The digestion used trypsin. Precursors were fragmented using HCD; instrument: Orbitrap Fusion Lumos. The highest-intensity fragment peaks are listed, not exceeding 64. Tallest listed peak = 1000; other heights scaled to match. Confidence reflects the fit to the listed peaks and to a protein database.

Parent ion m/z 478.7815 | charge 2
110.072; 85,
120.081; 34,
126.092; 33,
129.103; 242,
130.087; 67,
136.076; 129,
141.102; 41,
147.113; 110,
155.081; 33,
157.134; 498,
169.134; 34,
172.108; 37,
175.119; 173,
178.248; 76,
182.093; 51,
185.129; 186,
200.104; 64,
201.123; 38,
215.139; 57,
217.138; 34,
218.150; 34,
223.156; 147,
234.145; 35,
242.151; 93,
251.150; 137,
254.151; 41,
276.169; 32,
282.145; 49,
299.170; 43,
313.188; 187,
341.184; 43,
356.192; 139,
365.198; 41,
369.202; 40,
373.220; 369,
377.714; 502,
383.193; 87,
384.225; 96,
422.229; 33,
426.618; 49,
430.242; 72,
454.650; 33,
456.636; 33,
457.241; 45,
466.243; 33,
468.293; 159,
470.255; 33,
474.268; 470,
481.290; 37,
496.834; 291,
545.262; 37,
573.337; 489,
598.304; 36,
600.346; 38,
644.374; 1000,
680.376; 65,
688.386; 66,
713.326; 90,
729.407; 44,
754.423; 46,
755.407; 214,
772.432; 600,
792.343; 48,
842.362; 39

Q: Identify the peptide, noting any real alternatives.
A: ALQAVTPTR - confident, 99%

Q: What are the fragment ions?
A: [(644.374, "y6"), (772.432, "y7"), (377.714, "y7-H2O^2"), (157.134, "a2"), (573.337, "y5"), (474.268, "y4"), (373.220, "y3"), (755.407, "y7-NH3"), (313.188, "b3"), (185.129, "b2"), (175.119, "y1"), (356.192, "y3-NH3"), (384.225, "b4"), (242.151, "int LQ"), (200.104, "int QA"), (754.423, "y7-H2O"), (457.241, "y4-NH3"), (299.170, "int QAV"), (201.123, "int VT"), (172.108, "int QA-CO"), (276.169, "y2")]

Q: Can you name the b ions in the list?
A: b2, b3 and b4.